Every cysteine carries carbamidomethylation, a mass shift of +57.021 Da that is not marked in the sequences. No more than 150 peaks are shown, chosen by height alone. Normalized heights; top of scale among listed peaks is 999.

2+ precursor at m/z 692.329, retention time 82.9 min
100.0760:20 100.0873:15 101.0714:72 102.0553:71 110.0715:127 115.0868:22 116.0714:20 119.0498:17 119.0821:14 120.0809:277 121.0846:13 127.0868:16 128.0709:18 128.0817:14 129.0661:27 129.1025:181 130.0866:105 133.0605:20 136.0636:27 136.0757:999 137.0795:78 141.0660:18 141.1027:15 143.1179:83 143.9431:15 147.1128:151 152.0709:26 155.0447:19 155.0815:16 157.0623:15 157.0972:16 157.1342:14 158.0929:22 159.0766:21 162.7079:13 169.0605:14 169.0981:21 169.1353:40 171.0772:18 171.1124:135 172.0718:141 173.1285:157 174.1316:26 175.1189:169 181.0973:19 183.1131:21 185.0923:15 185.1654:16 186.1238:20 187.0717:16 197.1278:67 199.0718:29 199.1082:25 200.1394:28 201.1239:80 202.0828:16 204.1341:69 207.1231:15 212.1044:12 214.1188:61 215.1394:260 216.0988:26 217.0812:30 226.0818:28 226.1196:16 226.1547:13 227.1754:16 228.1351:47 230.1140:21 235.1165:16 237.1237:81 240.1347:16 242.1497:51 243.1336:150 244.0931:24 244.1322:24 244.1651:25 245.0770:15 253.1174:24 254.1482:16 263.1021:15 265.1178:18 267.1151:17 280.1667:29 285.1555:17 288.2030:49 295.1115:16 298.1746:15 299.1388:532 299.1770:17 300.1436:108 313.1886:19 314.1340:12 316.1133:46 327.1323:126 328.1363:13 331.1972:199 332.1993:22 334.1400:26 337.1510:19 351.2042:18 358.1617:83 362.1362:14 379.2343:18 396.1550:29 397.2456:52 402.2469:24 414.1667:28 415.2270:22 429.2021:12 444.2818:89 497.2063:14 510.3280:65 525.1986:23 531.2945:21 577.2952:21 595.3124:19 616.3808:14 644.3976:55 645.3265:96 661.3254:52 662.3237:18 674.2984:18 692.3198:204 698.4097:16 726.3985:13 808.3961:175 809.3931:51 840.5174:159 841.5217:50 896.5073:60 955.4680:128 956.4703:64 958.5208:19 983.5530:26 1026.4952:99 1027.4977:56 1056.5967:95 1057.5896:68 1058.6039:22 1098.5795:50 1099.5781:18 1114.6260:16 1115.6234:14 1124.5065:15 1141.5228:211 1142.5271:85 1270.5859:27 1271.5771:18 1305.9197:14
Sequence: IEDAFYNNELR (99%)
Modified residues: none; Explained intensity: 38%; Source protein: Mitochondrial transcription rescue factor 1 (MTRES1, H0ZPK9); Species: Taeniopygia guttata; Precursor neutral mass: 1382.643 Da
Peak assignments:
102.0553 imm E
120.0809 imm F
121.0846 imm F M+1
136.0757 imm Y
137.0795 imm Y M+1
158.0929 y1-NH3
175.1189 y1
215.1394 a2
243.1336 b2
288.2030 y2
316.1133 EDA internal
334.1400 DAF internal
358.1617 b3
429.2021 b4
497.2063 DAFY internal
531.2945 y4
645.3265 y5
808.3961 y6
809.3931 y6 M+1
955.4680 y7
956.4703 y7 M+1
1026.4952 y8
1027.4977 y8 M+1
1124.5065 y9-NH3
1141.5228 y9
1142.5271 y9 M+1
1270.5859 y10
Probable co-eluting peptide: YYSEPVTVLPSK [z=2] - y1 147.1128, b2 327.1323, y3 331.1972, b3 414.1667, y4 444.2818, y6 644.3976, y8 840.5174, y10 1056.5967

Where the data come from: Material from Taeniopygia guttata was analysed. The study characterises the germline-restricted chromosome (GRC) of the zebra finch and tests whether GRC-linked gene paralogs are translated. Testes from seven males and ovaries from two females were analysed by gel-fractionated shotgun proteomics, searching for peptides specific to GRC-linked versus autosomal paralogs. Sample details: run type: fraction series; extract: RIPA buffer protein extract, SDS-PAGE in-gel tryptic digest. Proteins were digested with trypsin. Spectra were acquired by HCD fragmentation; the instrument was Q Exactive.